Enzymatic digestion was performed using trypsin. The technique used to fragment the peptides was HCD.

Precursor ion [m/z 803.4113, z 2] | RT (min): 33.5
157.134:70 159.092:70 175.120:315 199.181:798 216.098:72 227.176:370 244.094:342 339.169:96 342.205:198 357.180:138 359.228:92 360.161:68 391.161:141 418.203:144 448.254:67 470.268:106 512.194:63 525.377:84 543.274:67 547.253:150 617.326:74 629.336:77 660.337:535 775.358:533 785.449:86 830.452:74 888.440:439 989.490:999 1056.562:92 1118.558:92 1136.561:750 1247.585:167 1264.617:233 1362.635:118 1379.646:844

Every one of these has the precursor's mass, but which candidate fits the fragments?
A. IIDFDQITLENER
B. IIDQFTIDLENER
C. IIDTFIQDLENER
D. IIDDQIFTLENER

B. Matched b and y ions by option: 8 for A, 14 for B, 9 for C and 8 for D.

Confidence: 99%
Identified fragments:
y1	175.120
a2	199.181
internal DQ-CO	216.098
b2	227.176
internal DQ	244.094
b3	342.205
internal IDQ	357.180
internal DQF	391.161
y3	418.203
b4	470.268
y4	547.253
b5	617.326
y5	660.337
y6	775.358
y7	888.440
y8	989.490
y9-H2O	1118.558
y9	1136.561
y10-NH3	1247.585
y10	1264.617
y11-NH3	1362.635
y11	1379.646